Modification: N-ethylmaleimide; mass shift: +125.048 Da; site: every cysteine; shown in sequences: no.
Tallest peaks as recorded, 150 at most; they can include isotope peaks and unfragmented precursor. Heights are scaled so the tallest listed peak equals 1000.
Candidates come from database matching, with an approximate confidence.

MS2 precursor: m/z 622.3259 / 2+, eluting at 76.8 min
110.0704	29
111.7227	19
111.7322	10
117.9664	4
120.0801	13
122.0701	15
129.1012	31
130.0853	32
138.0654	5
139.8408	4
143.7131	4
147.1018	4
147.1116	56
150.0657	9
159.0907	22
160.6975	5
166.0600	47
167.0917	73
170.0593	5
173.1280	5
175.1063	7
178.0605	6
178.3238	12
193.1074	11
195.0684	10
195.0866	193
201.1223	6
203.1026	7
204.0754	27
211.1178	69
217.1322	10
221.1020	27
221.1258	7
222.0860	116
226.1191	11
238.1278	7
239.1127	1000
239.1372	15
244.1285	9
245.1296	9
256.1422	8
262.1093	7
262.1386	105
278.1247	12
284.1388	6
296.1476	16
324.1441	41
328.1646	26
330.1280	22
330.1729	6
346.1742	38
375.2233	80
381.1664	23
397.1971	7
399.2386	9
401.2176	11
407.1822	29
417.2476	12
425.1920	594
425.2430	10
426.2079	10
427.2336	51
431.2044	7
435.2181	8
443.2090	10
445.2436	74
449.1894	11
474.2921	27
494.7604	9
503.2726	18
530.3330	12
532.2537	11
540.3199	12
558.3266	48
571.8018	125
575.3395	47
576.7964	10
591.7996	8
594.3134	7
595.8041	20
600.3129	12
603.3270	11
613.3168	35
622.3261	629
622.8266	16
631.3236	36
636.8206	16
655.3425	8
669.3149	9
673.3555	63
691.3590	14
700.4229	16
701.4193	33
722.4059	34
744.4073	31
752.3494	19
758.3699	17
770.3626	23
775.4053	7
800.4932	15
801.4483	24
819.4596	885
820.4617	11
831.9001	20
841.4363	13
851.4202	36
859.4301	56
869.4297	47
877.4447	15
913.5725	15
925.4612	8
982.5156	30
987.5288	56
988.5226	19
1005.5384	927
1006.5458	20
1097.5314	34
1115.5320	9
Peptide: THWPFTVIDK
Confidence: firm, 99%
Mods: none | Formula: C60H86N14O15 | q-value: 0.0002 | Precursor neutral mass: 1242.637 Da | Peptide ends: one end was not made by the enzyme | Stretches of unproven order: none
Peaks accounted for:
ion	m/z
immonium H	110.0704
immonium F	120.0801
y1-18	129.1012
y1-17	130.0853
y1	147.1116
immonium W	159.0907
internal TV-28	173.1280
internal TV	201.1223
a2	211.1178
internal PF-28	217.1322
b2-18	221.1020
b2	239.1127
y2-18	244.1285
internal PF	245.1296
internal WP-28	256.1422
y2	262.1386
internal WP	284.1388
internal HW-28	296.1476
internal HW	324.1441
internal PFT-18	328.1646
internal PFT	346.1742
y3	375.2233
a3	397.1971
b3-18	407.1822
b3	425.1920
b7-18(2+)	426.2079
internal WPF	431.2044
b7(2+)	435.2181
internal PFTV	445.2436
y4	474.2921
y8-17(2+)	494.7604
y8(2+)	503.2726
internal WPFT	532.2537
internal PFTVI	558.3266
y9(2+)	571.8018
y5	575.3395
parent-18(2+)	613.3168
parent(2+)	622.3261
parent(2+) isotope	622.8266
b5	669.3149
internal PFTVID	673.3555
y6	722.4059
b6-18	752.3494
b6	770.3626
y7-18	801.4483
y7	819.4596
y7 isotope	820.4617
a7	841.4363
b7-18	851.4202
b7	869.4297
b8	982.5156
y8-18	987.5288
y8	1005.5384
y8 isotope	1006.5458
b9	1097.5314

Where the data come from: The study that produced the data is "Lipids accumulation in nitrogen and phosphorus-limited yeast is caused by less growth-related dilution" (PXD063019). The study covers Yarrowia lipolytica and Rhodotorula toruloides. Experimental condition: strain: IFO0880; material: cells; method: label-free data-dependent acquisition, Orbitrap Fusion Lumos. enzyme=trypsin. The peptide ions were fragmented by HCD.